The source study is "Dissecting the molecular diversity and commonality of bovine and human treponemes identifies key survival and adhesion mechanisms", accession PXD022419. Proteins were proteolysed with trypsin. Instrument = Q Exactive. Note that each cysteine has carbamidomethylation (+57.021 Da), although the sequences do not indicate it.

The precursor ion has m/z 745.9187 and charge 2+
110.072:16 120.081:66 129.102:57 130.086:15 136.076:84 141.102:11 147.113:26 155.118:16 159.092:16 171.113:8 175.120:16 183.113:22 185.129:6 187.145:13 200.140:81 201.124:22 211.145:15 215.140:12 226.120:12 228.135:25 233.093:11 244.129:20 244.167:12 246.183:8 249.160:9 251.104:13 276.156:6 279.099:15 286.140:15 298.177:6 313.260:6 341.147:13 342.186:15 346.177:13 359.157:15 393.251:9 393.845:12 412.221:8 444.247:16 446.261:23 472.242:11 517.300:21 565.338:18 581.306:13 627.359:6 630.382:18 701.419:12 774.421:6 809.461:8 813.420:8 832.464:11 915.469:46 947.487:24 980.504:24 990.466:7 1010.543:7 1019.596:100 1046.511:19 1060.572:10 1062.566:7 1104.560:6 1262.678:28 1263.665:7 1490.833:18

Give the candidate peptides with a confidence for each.
KDDLPLMITAFVK
Posterior probability: 99%

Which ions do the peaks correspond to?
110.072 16 n/a
120.081 66 Imm-F
129.102 57 y1-H2O
130.086 15 y1-NH3
136.076 84 n/a
141.102 11 n/a
147.113 26 y1
155.118 16 n/a
159.092 16 n/a
171.113 8 n/a
175.120 16 n/a
183.113 22 n/a
185.129 6 n/a
187.145 13 n/a
200.140 81 n/a
201.124 22 n/a
211.145 15 n/a
215.140 12 n/a
226.120 12 b2-H2O
228.135 25 n/a
233.093 11 n/a
244.129 20 b2
244.167 12 n/a
246.183 8 y2
249.160 9 n/a
251.104 13 n/a
276.156 6 n/a
279.099 15 n/a
286.140 15 n/a
298.177 6 n/a
313.260 6 n/a
341.147 13 b3-H2O
342.186 15 PLM internal
346.177 13 n/a
359.157 15 b3
393.251 9 y3
393.845 12 n/a
412.221 8 n/a
444.247 16 a4
446.261 23 n/a
472.242 11 b4
517.300 21 n/a
565.338 18 y5
581.306 13 n/a
627.359 6 PLMITA internal
630.382 18 n/a
701.419 12 n/a
774.421 6 n/a
809.461 8 y7
813.420 8 b7
832.464 11 n/a
915.469 46 n/a
947.487 24 n/a
980.504 24 n/a
990.466 7 n/a
1010.543 7 n/a
1019.596 100 y9
1046.511 19 n/a
1060.572 10 n/a
1062.566 7 n/a
1104.560 6 n/a
1262.678 28 n/a
1263.665 7 n/a
1490.833 18 parent

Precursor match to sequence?
That is an error of +0.9 ppm, since the calculated m/z is 745.9180.

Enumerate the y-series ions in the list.
y1, y2, y3, y5, y7 and y9.

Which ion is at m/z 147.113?
That peak, m/z 147.113, is y1: the last residue (K), charge 1+.